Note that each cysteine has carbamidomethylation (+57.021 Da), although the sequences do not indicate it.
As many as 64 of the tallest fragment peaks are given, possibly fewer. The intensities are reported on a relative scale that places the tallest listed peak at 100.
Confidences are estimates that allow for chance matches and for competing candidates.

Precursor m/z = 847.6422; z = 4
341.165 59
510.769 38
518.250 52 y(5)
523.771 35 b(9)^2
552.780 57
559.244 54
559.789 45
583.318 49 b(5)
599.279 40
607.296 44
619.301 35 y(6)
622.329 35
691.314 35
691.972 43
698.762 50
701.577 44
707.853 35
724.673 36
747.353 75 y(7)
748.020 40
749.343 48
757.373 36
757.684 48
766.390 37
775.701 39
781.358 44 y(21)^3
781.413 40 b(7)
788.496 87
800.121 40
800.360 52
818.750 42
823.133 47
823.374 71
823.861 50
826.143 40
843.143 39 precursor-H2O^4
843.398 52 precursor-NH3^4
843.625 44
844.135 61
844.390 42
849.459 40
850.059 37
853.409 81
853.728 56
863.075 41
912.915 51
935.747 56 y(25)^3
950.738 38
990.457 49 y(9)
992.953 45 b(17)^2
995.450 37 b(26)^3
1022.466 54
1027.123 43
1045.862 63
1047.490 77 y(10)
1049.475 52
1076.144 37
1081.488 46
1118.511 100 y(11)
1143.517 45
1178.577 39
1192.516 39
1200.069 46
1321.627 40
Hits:
#1 VPICLPTQHGPATWHECWVAGWGQTNAADK, 90%
Mods: only the fixed ones | Chemical formula: C151H219N43O43S2 | Mass error: -9.3 ppm | Matched intensity: 26% | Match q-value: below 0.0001 | Residues the ladder does not order: V1-L5, P6-T7, Q8-H9, G10-C17, W18-V19, W22-G23, A27-K30

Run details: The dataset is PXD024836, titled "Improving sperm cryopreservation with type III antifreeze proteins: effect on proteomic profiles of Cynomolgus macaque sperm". Conditions of this sample: organism: Macaca fascicularis; material: sperm. Enzymatic digestion was performed using trypsin. Instrument | timsTOF Pro.